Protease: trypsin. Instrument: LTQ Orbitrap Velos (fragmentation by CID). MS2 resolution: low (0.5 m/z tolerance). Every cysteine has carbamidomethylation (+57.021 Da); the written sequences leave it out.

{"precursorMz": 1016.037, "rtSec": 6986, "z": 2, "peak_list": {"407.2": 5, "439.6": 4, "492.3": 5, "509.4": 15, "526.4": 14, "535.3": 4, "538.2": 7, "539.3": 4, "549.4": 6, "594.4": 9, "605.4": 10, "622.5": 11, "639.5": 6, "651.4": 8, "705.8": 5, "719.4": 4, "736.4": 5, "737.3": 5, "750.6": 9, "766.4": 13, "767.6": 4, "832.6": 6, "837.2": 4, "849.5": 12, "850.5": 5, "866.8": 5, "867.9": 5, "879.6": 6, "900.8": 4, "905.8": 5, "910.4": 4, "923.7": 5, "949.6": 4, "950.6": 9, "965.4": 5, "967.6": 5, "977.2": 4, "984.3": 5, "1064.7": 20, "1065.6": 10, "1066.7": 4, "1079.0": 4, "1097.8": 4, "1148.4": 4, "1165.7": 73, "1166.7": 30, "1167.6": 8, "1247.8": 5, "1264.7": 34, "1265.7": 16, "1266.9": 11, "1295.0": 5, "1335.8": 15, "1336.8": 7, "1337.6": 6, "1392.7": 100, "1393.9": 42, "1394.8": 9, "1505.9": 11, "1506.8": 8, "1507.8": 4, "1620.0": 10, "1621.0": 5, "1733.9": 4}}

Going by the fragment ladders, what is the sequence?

The 2+ precursor ion, m/z 1016.037, has neutral mass 2030.059 Da.

y ions: C-terminus first, starting mass water plus a proton (19.018):
y? 407.2: +388.2 = a gap (residues unknown)
y? 538.2: +131.0 = M
y? 651.4: +113.2 = L/I
y? 766.4: +115.0 = D
y? 879.6: +113.2 = L/I
y? 950.6: +71.0 = A
y? 1165.7: +215.1 = tentatively K/Q + S, or N + T, order unknown
y? 1264.7: +99.0 = V
y? 1335.8: +71.1 = A
y? 1392.7: +56.9 = G
y? 1505.9: +113.2 = L/I
y? 1620.0: +114.1 = N
y? 1733.9: +113.9 = N
How far from the last y ion to MH+? 297.2 = tentatively C(+57.02) + H, order unknown

b ladder, read from the N-terminal end, beginning with a proton (1.007):
b? 526.4: +525.4 = a gap (residues unknown)
b? 639.5: +113.1 = L/I
b? 866.8: +227.3 = tentatively A + R, or K/Q + V, or L/I + N, order unknown
b? 967.6: +100.8 = T

The complement of y 950.6 lies 113.9 from b 967.6: N

Reading, N- to C-terminus: [297.2]NNLGAVTNALDLM[388.2] (unresolved stretches are given as masses). Each L may be isoleucine.

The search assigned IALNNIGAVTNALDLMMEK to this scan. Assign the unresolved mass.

IAL weighs 297.205, for the gap of 297.2.
MEK weighs 388.178, for the gap of 388.2.
Peptide mass: 2030.054 Da (calculated).

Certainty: 99%
Assigned peaks:
- y3, 407.2
- b5-17, 509.4
- b5, 526.4
- y4, 538.2
- b6-17, 622.5
- b6, 639.5
- y5, 651.4
- b8-17, 750.6
- y6, 766.4
- b9-17, 849.5
- b9-17 isotope, 850.5
- b9, 866.8
- y7, 879.6
- b10-18, 949.6
- y8, 950.6
- b10, 967.6
- y9 or b11-17, 1064.7
- y10, 1165.7
- y10 isotope, 1166.7
- y11, 1264.7
- y12, 1335.8
- y12 isotope, 1336.8
- y13, 1392.7
- y13 isotope, 1393.9
- y14, 1505.9
- y14 isotope, 1506.8
- y15, 1620.0
- y15 isotope, 1621.0
- y16, 1733.9